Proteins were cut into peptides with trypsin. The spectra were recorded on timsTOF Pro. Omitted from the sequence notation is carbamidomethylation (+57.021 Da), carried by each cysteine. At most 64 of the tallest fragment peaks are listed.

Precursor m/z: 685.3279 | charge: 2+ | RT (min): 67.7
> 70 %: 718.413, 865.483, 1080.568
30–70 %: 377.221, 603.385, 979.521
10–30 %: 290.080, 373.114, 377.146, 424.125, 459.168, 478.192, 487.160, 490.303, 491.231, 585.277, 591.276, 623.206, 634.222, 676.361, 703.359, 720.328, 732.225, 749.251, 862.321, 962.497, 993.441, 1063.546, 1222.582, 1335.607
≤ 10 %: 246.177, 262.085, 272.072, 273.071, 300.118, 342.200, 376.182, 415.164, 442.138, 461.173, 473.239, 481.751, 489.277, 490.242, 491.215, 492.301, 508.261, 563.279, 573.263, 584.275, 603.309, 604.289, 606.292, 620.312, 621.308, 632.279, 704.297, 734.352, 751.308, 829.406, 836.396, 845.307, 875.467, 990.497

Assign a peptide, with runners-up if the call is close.
ECTNFDLIMVK (near certain, 99%)

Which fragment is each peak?
246.177 y2 | 262.085 a2 | 272.072 b2-H2O | 290.080 b2 | 342.200 internal DLI | 373.114 b3-H2O | 376.182 internal FDL | 377.146 internal NFD | 377.221 y3 | 473.239 internal DLIM | 478.192 internal TNFD | 481.751 y8-NH3^2+ | 487.160 b4-H2O | 490.303 y4 | 603.385 y5 | 634.222 b5-H2O | 718.413 y6 | 749.251 b6-H2O | 862.321 b7-H2O | 865.483 y7 | 962.497 y8-NH3 | 979.521 y8 | 993.441 b8 | 1063.546 y9-NH3 | 1080.568 y9 | 1222.582 y10-H2O

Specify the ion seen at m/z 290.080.
The peak at m/z 290.080 is the ion b2, which here means the first 2 residues (EC), charge 1+.

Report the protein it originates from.
Integrin beta 1b (T1RTX2, Carassius auratus), residues 39 to 49 (other genes whose proteins hold it: 2).

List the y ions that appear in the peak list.
y2, y3, y4, y5, y6, y7, y8 and y9.